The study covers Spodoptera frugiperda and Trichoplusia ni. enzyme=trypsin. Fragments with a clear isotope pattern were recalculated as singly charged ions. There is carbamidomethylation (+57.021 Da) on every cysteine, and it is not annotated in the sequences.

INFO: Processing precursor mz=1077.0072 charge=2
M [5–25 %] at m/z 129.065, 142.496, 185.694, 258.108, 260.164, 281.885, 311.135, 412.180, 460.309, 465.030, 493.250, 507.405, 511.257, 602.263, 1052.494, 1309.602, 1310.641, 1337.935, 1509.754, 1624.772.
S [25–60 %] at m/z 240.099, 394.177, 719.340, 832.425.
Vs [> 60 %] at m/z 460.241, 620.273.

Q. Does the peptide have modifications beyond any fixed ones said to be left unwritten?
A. No reportable modification.

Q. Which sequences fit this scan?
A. EQATVDSLEQGYIVCPSEK - high

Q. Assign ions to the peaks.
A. 240.099 [b2-H2O]; 258.108 [b2]; 311.135 [b3-H2O]; 412.180 [b4-H2O]; 460.241 [y4]; 511.257 [b5-H2O]; 602.263 [y5-H2O]; 620.273 [y5]; 719.340 [y6]; 832.425 [y7]; 1052.494 [y9]; 1309.602 [y11]; 1509.754 [y13]; 1624.772 [y14]

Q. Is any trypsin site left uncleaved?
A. Zero missed sites.

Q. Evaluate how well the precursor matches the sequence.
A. +0.2 ppm, based on a calculated m/z of 1077.0070.

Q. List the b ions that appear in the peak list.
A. b2.

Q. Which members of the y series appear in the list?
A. y4, y5, y6, y7, y9, y11, y13 and y14.